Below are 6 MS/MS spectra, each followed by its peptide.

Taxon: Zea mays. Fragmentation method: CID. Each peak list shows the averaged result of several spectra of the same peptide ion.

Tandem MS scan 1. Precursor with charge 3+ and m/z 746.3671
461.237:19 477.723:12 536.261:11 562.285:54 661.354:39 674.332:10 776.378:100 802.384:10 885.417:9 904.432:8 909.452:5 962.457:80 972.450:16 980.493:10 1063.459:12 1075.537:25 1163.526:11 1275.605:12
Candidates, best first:
1. LITSSGDQTC(+57.02)VLWDVTTGQR 90%
Modified residues: carbamidomethylation on C10
Monoisotopic mass: 2236.0794 Da
Taxon: Zea mays
Ions assigned: 461.237 (y4), 562.285 (y5), 661.354 (y6), 674.332 (b7), 776.378 (y7), 802.384 (b8), 885.417 (b9-18), 962.457 (y8), 1063.459 (b10), 1075.537 (y9), 1275.605 (b12)

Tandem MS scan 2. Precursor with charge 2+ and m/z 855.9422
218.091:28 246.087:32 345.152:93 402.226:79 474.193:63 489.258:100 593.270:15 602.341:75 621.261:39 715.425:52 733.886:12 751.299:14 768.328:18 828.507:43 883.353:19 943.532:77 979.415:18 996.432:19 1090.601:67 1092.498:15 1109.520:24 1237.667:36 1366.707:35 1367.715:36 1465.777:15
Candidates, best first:
1. NMVEFFDLLLSPASK 99%
Modified residues: none
Monoisotopic mass: 1709.8698 Da
Ions assigned: 218.091 (a2), 246.087 (b2), 345.152 (b3), 402.226 (y4), 474.193 (b4), 489.258 (y5), 593.270 (a5), 602.341 (y6), 621.261 (b5), 715.425 (y7), 751.299 (b6-17), 768.328 (b6), 828.507 (y8), 883.353 (b7), 943.532 (y9), 979.415 (b8-17), 996.432 (b8), 1090.601 (y10), 1092.498 (b9-17), 1109.520 (b9), 1237.667 (y11), 1366.707 (y12), 1367.715 (y12 M+1), 1465.777 (y13)

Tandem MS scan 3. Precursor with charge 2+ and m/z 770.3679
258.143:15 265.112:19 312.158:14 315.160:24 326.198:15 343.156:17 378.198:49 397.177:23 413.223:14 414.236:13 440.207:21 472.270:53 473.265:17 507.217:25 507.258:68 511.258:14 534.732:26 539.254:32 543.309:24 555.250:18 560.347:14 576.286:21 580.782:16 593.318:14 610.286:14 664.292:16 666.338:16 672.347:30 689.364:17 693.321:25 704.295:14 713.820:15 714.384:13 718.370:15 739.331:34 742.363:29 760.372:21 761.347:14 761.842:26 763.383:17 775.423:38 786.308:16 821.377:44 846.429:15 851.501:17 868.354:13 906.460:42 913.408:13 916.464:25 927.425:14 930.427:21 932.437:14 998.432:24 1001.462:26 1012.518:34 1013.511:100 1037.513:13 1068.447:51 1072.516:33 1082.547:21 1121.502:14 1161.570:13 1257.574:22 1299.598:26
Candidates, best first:
1. PGAGGGAAAEEEAPVEK 99%
Modified residues: none
Monoisotopic mass: 1538.7213 Da
Ions assigned: 258.143 (y2-18), 343.156 (int AAAE), 397.177 (b6), 472.270 (y4), 473.265 (y4 M+1), 511.258 (a8), 539.254 (b8), 543.309 (y5), 610.286 (b9), 672.347 (y6), 693.321 (y15^2+), 739.331 (b10), 761.347 (precursor-18^2+), 761.842 (precursor-17^2+), 868.354 (b11), 913.408 (y8-17), 930.427 (y8), 1001.462 (y9), 1068.447 (b13), 1072.516 (y10), 1257.574 (y13)

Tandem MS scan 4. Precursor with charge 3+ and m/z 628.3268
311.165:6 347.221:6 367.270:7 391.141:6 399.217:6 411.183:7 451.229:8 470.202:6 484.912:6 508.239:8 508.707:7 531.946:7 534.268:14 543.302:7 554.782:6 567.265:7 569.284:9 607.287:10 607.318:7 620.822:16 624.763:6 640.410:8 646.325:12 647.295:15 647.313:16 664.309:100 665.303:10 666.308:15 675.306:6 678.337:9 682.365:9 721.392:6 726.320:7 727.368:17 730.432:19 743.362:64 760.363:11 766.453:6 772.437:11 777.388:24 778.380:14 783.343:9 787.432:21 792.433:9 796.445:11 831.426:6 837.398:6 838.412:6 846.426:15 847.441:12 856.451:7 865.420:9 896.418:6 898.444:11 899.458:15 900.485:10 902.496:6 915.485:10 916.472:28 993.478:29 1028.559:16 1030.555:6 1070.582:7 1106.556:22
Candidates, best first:
1. LPPPTDGVSELLGNFGNR 90%
Modified residues: none
Monoisotopic mass: 1881.9585 Da
Ions assigned: 411.183 (int PPTD), 508.239 (int PPPTD), 567.265 (int PPTDGV), 607.287 (y5), 664.309 (y6), 665.303 (y6 M+1), 678.337 (b7), 760.363 (y7-17), 846.426 (b9-18), 847.441 (b9-18 M+1), 993.478 (b10), 1106.556 (b11)

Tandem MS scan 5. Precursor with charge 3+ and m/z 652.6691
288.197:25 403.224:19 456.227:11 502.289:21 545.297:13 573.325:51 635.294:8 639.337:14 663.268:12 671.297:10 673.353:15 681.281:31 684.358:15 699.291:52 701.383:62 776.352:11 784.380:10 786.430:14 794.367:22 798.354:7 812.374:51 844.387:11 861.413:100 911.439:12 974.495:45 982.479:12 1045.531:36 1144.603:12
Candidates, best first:
1. LM(+15.99)SSTYIVALC(+57.02)QAVDLR 99%
Modified residues: oxidation on M2 and carbamidomethylation on C11
Monoisotopic mass: 1954.9856 Da
Taxon: Zea mays
Ions assigned: 288.197 (y2), 403.224 (y3), 502.289 (y4), 573.325 (y5), 635.294 (b6-64), 671.297 (a6), 681.281 (b6-18), 684.358 (y6-17), 699.291 (b6), 701.383 (y6), 784.380 (a7), 794.367 (b7-18), 812.374 (b7), 844.387 (y7-17), 861.413 (y7), 911.439 (b8), 974.495 (y8), 982.479 (b9), 1045.531 (y9), 1144.603 (y10)

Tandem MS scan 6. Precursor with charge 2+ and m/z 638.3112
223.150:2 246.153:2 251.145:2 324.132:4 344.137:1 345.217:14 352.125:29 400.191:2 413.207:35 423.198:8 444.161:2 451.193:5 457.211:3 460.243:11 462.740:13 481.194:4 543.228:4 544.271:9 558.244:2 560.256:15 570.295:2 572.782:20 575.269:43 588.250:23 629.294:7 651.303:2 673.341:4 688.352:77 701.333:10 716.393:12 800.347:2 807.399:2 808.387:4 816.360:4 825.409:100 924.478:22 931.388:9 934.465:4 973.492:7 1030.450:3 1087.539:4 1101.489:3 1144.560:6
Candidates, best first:
1. MGYVHIDDVAR 99%
Modified residues: none
Monoisotopic mass: 1274.6078 Da
Ions assigned: 223.150 (int HI-28), 246.153 (y2), 251.145 (int HI), 324.132 (a3), 344.137 (int IDD), 345.217 (y3), 352.125 (b3), 400.191 (int YVH), 413.207 (y7^2+), 423.198 (a4), 451.193 (b4), 457.211 (int GYVH), 460.243 (y4), 462.740 (y8^2+), 481.194 (int HIDD), 544.271 (y9^2+), 558.244 (y5-17), 560.256 (a5), 572.782 (y10^2+), 575.269 (y5), 588.250 (b5), 629.294 (precursor-18^2+), 673.341 (a6), 688.352 (y6), 701.333 (b6), 807.399 (y7-18), 808.387 (y7-17), 816.360 (b7), 825.409 (y7), 924.478 (y8), 931.388 (b8), 1030.450 (b9), 1087.539 (y9), 1101.489 (b10), 1144.560 (y10)